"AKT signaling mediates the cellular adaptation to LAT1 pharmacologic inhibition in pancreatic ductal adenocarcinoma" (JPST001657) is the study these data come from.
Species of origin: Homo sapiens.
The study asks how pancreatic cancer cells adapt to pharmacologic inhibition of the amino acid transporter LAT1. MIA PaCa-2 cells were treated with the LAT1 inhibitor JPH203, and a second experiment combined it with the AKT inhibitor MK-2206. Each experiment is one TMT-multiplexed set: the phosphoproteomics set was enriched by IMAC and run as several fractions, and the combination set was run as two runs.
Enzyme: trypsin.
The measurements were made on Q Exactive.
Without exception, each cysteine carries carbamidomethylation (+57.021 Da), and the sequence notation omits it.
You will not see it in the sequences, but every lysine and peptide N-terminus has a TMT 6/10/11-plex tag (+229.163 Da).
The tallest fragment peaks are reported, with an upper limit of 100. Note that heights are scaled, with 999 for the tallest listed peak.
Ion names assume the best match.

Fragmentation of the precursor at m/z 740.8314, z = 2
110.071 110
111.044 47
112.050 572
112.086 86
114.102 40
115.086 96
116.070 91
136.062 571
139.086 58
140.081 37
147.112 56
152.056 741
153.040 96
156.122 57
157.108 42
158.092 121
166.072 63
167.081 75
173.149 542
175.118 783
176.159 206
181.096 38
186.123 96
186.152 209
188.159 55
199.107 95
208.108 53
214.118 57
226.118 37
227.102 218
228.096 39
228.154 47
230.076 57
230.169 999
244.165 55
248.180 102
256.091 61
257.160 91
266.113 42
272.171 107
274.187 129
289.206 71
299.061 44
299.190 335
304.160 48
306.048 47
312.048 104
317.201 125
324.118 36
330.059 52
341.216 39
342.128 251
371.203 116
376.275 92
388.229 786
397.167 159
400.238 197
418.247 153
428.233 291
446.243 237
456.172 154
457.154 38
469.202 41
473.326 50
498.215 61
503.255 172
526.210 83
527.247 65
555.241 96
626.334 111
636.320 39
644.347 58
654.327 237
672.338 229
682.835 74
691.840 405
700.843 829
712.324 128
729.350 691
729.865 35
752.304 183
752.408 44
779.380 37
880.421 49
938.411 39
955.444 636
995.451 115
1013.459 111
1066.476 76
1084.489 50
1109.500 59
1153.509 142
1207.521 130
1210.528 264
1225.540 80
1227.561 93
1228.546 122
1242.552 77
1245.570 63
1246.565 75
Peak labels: 112.086 -> imm(R-NH3), 157.108 -> y_1-H2O, 158.092 -> y_1-NH3, 175.118 -> y_1, 230.169 -> whole tag, 257.160 -> y_2-NH3, 274.187 -> y_2, 324.118 -> internal PED-H2O, 342.128 -> internal PED, 371.203 -> y_3-NH3, 388.229 -> y_3, 397.167 -> b_1, 428.233 -> b_2-H3PO4, 456.172 -> internal PEDN, 498.215 -> a_2, 503.255 -> y_4, 526.210 -> b_2, 555.241 -> internal PEDNV, 654.327 -> b_4-H3PO4, 691.840 -> precursor-H3PO4++, 712.324 -> y_6-NH3, 729.350 -> y_6, 752.304 -> b_4, 880.421 -> b_6-H3PO4, 938.411 -> y_8-NH3, 955.444 -> y_8, 995.451 -> b_7-H3PO4, 1066.476 -> y_9-H2O, 1084.489 -> y_9, 1109.500 -> b_8-H3PO4
Proposed peptides:
1) S[+79.9663]EPEPEDNVR (99%)
Chemical formula: C55[13C]4H95N15[15N]O26P | Bonds covered: 7 of 9 | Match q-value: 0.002 | Protein match: 5'-3' exoribonuclease 2 (XRN2, Q9H0D6) | Location: 501-510 | Measured neutral mass: 1479.648 Da | Order not shown by the fragments: P3-E4, P5-E6